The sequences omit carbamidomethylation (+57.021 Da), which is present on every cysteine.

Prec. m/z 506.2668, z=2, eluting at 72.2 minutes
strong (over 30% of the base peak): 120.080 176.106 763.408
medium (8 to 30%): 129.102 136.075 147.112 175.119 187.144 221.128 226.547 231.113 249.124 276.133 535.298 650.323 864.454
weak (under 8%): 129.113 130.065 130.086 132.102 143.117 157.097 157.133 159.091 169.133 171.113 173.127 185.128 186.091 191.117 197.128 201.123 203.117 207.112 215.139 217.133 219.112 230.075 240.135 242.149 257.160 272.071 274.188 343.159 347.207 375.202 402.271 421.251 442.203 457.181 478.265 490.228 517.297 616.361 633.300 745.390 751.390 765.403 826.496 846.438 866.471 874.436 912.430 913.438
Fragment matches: immonium F (120.080); immonium R (129.113); y1 (175.119); internal TL-CO (187.144); internal TL-H2O (197.128); internal TL (215.139); a2 (221.128); internal DN (230.075); b2-H2O (231.113); b2 (249.124); y2-NH3 (257.160); y2 (274.188); internal LDN (343.159); y3 (421.251); internal LDNF (490.228); y4 (535.298); y5-NH3 (633.300); y5 (650.323); y6-H2O (745.390); y6 (763.408); y7-H2O (846.438); y7 (864.454)
Putative peptide: FTLDNFVR (almost certain, 99%)
Modified residues: none; Theoretical neutral mass: 1010.5185 Da; Precursor mass error: +0.5 ppm; Matched intensity: 59%; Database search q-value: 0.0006; Species: Fervidobacterium pennivorans; Measured neutral mass: 1010.519 Da

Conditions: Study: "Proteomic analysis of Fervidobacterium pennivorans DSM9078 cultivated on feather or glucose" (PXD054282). The sample under study is from Fervidobacterium pennivorans DSM 9078. Sample details: strain: DSM 9078; genome: CP003260. Protease used: trypsin. Spectra from Orbitrap Exploris 480.